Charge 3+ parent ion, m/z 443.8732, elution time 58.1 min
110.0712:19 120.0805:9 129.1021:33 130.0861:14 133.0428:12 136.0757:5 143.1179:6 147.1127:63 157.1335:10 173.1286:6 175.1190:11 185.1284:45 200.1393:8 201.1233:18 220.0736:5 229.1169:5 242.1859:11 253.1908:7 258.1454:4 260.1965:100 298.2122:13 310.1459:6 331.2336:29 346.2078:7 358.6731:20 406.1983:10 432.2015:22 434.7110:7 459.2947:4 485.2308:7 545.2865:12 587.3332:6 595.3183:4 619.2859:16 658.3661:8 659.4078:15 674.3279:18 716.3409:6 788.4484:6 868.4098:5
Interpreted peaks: {"y_1": 175.1190, "y_3": 432.2015, "y_4": 545.2865, "y_5": 674.3279, "y_6²⁺": 406.1983, "y_7": 868.4098, "y_7²⁺": 434.7110, "y_8²⁺": 485.2308, "a_1": 133.0428, "a_2": 220.0736, "Imm-H": 110.0712}
Match: C[+57.0215]SLTGHELPC[+57.0215]R 0.99
Mods: carbamidomethylation on C1 and carbamidomethylation on C10
Elemental formula: C53H88N18O18S2
Monoisotopic mass: 1328.5965 Da
Matched intensity: 21%
Source protein: Surfeit locus protein 2 (Surf2, P09926)
Position in protein: 29-39
Taxon: Mus musculus
Measured neutral mass: 1328.598 Da
Probably co-isolated: VESLIAQK, 2+, precursor 444.27. Ions: y_1 147.1127, b_2 229.1169, y_3 346.2078, y_4 459.2947, y_6 659.4078, y_7 788.4484

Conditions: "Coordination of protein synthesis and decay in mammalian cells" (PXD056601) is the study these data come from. The analysed material came from Mus musculus. The protease used was trypsin. MS instrument: Orbitrap Exploris 480 | fragmentation: HCD.